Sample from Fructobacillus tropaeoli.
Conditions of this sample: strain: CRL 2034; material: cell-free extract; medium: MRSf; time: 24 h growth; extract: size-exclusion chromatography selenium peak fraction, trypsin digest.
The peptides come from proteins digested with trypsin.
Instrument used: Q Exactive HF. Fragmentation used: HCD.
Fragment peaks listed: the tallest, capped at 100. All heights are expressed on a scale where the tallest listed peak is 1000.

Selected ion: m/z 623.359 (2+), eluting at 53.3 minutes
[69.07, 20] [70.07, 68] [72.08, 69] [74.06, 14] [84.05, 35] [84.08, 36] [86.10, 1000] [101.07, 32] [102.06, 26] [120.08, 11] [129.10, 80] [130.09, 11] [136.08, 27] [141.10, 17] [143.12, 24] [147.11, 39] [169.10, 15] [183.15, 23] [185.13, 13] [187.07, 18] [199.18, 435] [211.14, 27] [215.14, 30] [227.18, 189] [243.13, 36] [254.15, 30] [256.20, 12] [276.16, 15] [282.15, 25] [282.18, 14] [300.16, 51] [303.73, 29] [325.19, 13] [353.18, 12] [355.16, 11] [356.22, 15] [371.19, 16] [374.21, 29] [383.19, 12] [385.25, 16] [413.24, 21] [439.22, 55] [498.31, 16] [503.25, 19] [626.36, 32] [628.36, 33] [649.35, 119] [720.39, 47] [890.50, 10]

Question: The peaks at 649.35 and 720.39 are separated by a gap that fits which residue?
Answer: Between the peaks lies a gap of 71.04, matching alanine (A), for which the residue mass is 71.04.

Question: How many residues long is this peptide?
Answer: Residues: 11.

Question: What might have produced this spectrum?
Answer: ILEGIAPLYEK
Posterior probability: 99%
Other possibilities: nothing close

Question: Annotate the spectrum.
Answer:
* 86.10 = L/I immonium
* 199.18 = a2
* 227.18 = b2
* 649.35 = y5
* 129.10 = y1-H2O
* 70.07 = P immonium
* 439.22 = y3
* 300.16 = internal-LEG
* 720.39 = y6
* 147.11 = y1
* 243.13 = internal-LE
* 84.08 = K-NH3 immonium
* 84.05 = E-H2O immonium
* 215.14 = internal-LE-CO
* 374.21 = internal-PLY
* 136.08 = Y immonium
* 211.14 = internal-PL
* 102.06 = E immonium
* 282.15 = internal-LEG-H2O
* 183.15 = internal-PL-CO
* 413.24 = b4
* 187.07 = internal-EG
* 141.10 = internal-AP-CO
* 385.25 = a4
* 371.19 = internal-EGIA
* 276.16 = y2
* 169.10 = internal-AP
* 356.22 = b3
* 282.18 = internal-IAP
* 185.13 = internal-IA
* 130.09 = y1-NH3
* 890.50 = y8

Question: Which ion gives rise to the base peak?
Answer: The peak at m/z 86.10 comes from L/I immonium, that is, the immonium ion of leucine or isoleucine.

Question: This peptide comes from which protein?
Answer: ATP-binding subunit ClpA (ClpA) (FTRO_0080070, A0A3F3H4L1), residues 277 to 287.

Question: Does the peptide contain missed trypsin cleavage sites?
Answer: No, none.

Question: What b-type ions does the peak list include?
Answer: b2, b3 and b4.